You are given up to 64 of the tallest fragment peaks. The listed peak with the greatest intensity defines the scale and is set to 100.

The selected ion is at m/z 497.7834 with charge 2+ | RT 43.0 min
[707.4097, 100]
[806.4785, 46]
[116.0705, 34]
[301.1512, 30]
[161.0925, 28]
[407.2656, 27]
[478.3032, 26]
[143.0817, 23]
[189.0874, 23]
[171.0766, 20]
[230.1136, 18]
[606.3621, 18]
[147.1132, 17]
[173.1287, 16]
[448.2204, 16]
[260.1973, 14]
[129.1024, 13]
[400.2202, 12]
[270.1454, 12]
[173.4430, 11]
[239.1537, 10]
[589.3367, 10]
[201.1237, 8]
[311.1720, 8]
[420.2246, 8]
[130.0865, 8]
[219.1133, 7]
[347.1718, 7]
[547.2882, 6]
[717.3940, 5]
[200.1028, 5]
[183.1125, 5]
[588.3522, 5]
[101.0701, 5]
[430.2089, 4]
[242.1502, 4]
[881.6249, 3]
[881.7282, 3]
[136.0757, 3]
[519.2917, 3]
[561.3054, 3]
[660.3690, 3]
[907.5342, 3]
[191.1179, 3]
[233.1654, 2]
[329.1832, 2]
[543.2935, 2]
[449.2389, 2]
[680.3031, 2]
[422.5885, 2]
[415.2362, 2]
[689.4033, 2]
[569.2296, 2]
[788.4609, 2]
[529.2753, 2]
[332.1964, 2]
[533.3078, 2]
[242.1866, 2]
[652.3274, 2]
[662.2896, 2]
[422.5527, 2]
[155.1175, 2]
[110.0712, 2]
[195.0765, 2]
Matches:
1. STVTQAFLK | high
Chemical formula: C45H75N11O14; Calculated monoisotopic mass: 993.5495 Da; Cleavages seen: 8 of 8; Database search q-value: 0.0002; Source protein: Telomeric repeat-binding factor 2-interacting protein 1 (TERF2IP, Q9NYB0); Organism: Homo sapiens; Precursor neutral mass: 993.552 Da
Peak identities: 101.07 is immonium Q; 129.10 is y1-H2O; 130.09 is y1-NH3; 147.11 is y1; 161.09 is a2; 171.08 is b2-H2O; 173.13 is internal TV-CO; 183.11 is internal TV-H2O; 189.09 is b2; 191.12 is internal AF-CO; 200.10 is internal QA; 201.12 is internal TV; 219.11 is internal AF; 230.11 is internal TQ; 242.19 is y2-H2O; 260.20 is y2; 270.15 is b3-H2O; 301.15 is internal TQA; 311.17 is internal VTQ-H2O; 329.18 is internal VTQ; 332.20 is internal AFL; 347.17 is internal QAF; 400.22 is internal VTQA; 407.27 is y3; 448.22 is internal TQAF; 478.30 is y4; 589.34 is y5-NH3; 606.36 is y5; 689.40 is y6-H2O; 707.41 is y6; 788.46 is y7-H2O; 806.48 is y7; 907.53 is y8

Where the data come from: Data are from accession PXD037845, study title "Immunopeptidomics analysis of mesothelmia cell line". The sample was taken from Homo sapiens. Measurement was carried out with no protease digestion. Spectrometer: Orbitrap Fusion.